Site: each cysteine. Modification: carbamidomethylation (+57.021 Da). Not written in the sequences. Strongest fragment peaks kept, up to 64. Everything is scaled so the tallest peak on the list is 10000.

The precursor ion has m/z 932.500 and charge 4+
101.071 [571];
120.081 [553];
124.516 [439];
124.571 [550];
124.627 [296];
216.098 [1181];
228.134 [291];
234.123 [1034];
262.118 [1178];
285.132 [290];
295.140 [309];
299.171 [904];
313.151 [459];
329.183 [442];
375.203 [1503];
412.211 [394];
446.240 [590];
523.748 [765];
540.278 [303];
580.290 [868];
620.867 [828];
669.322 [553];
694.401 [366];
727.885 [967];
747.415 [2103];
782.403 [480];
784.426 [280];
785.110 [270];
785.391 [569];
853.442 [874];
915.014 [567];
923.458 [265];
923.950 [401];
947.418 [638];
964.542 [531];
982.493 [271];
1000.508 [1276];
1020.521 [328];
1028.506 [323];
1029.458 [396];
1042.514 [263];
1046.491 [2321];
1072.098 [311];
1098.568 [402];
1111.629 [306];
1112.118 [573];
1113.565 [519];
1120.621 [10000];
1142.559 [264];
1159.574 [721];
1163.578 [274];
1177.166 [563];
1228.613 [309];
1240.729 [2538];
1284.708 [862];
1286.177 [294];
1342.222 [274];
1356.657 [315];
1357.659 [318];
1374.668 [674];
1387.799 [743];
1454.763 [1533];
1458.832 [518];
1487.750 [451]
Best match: NFLAGSQDNVISQIPSQVQELAFPGSAQAVEKLLK (90%)
Elemental formula: C166H268N44O53
Monoisotopic mass: 3725.9628 Da
Backbone bonds with an ion: 14 of 34
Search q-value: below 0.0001
Measured neutral mass: 3725.971 Da
What each peak is:
mz,ion
101.071,Imm-Q
120.081,Imm-F
216.098,internal SQ
228.134,internal QV
234.123,a2
262.118,b2
295.140,internal PSQ-H2O
299.171,internal QAV
313.151,internal PSQ
329.183,internal ISQ
375.203,b3
446.240,b4
540.278,internal PSQVQ
620.867,y12++
669.322,internal PSQVQE
694.401,y13++
747.415,y21+++
785.110,y22+++
915.014,y17++
947.418,b9
964.542,y18++
1029.458,b10-NH3
1046.491,b10
1072.098,y20++
1120.621,y21++
1159.574,b11
1177.166,y22++
1240.729,y12
1284.708,y24++
1356.657,b13-H2O
1357.659,b13-H2O 13C
1374.668,b13
1387.799,y13
1458.832,y14
1487.750,b14

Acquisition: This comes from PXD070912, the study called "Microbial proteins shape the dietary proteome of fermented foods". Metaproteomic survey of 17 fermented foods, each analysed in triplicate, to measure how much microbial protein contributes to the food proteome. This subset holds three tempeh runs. Conditions of this sample: material: tempeh; extract: SDS lysate, S-Trap tryptic peptides. The enzyme used for digestion was trypsin. Spectra were acquired by HCD fragmentation; the instrument was Orbitrap Exploris 480.